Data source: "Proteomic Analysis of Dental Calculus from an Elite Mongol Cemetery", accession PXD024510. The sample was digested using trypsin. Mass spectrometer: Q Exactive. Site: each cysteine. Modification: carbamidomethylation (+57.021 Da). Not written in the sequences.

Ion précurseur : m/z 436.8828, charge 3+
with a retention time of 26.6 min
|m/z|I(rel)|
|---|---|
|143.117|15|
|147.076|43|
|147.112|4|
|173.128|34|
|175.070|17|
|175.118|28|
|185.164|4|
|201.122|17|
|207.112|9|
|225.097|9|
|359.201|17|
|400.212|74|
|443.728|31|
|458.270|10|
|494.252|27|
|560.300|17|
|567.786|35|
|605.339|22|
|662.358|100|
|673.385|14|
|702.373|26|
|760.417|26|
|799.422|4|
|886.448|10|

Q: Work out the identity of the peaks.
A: 175.118 -> y1, 359.201 -> y3, 458.270 -> y4, 605.339 -> y5, 662.358 -> y6, 799.422 -> y7, 400.212 -> y7^2, 886.448 -> y8, 443.728 -> y8^2, 494.252 -> y9^2, 567.786 -> y10^2, 175.070 -> b2, 147.076 -> a2, 225.097 -> int. SH

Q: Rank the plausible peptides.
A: SSFTSHGFVSPR, almost certain

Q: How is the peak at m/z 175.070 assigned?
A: m/z 175.070 is assigned as b2, that is, the first 2 residues (SS), charge 1+.

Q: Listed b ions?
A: b2.

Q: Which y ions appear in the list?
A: y1, y3, y4, y5, y6, y7, y8, y9 and y10.

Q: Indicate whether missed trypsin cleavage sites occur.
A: No.